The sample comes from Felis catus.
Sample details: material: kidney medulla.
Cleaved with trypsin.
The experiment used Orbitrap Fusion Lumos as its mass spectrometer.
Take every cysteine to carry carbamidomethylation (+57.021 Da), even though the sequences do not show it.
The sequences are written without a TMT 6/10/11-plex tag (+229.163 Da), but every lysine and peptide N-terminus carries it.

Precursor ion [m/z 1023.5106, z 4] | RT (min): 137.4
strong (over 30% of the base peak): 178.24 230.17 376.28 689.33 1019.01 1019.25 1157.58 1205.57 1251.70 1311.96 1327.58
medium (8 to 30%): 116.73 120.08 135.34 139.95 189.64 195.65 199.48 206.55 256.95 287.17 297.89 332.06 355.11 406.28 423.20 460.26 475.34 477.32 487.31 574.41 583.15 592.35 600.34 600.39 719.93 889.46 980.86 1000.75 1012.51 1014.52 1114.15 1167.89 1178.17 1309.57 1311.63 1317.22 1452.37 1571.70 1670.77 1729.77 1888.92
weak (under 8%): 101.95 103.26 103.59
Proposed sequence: TENDCSSQFCMFQSETKDLLFKDDTK, high, 90%
Theoretical neutral mass: 4090.0145 Da
Error: -0.3 ppm
Share of listed intensity explained: 42%
Protein: Serotransferrin (TF, A0ABI7XZV6)
Location: 640-665
Precursor neutral mass: 4090.013 Da
Stretches of unproven order: T1-E2, N3-D4, C5-Q8, F9-C10, S14-D18, L19-D23
Peak annotations:
mz,ion
230.17,tag ion
689.33,b4
1019.01,p-18^4
1019.25,p-17^4
376.28,y1
1327.58,b18^2
1251.70,y15^2
1205.57,b24^3
477.32,y2
1114.15,y13^2
120.08,Imm-F
1178.17,y14^2
980.86,y18^3
1317.22,y16^2
460.26,b2
592.35,y3